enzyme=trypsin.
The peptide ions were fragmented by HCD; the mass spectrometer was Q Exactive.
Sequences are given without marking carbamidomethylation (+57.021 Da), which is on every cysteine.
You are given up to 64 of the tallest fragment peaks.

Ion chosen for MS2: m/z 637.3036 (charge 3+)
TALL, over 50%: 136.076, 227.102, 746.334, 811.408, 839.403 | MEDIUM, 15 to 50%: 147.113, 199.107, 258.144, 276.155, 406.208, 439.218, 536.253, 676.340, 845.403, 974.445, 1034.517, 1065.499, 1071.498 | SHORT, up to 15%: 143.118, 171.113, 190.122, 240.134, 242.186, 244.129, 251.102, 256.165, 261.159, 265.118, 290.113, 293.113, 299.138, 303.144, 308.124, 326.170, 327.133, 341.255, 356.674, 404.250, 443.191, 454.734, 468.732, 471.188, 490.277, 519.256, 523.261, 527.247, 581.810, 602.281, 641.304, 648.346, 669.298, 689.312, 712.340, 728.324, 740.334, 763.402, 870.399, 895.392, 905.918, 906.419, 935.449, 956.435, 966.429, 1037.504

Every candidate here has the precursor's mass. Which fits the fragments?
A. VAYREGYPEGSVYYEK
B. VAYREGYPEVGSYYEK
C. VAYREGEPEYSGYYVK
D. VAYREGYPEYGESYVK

Answer: B

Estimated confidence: 99%
Explained peaks:
| m/z | ion |
|---|---|
| 136.076 | imm. Y |
| 143.118 | a(2) |
| 147.113 | y(1) |
| 171.113 | b(2) |
| 199.107 | internal-PE-CO |
| 227.102 | internal-PE |
| 244.129 | internal-VGS |
| 251.102 | internal-SY |
| 258.144 | y(2)-H2O |
| 265.118 | internal-YE-CO |
| 276.155 | y(2) |
| 290.113 | internal-GSY-H2O |
| 293.113 | internal-YE |
| 299.138 | internal-YY-CO |
| 308.124 | internal-GSY |
| 326.170 | internal-PEV |
| 327.133 | internal-YY |
| 439.218 | y(3) |
| 468.732 | b(8)++ |
| 471.188 | internal-GSYY |
| 490.277 | b(4) |
| 527.247 | y(9)-H2O++ |
| 536.253 | y(9)++ |
| 602.281 | y(4) |
| 648.346 | a(6) |
| 676.340 | b(6) |
| 689.312 | y(5) |
| 728.324 | y(6)-H2O |
| 746.334 | y(6) |
| 811.408 | a(7) |
| 839.403 | b(7) |
| 845.403 | y(7) |
| 870.399 | y(14)++ |
| 905.918 | y(15)++ |
| 906.419 | y(15)++ iso1 |
| 956.435 | y(8)-H2O |
| 974.445 | y(8) |
| 1037.504 | a(9) |
| 1065.499 | b(9) |
| 1071.498 | y(9) |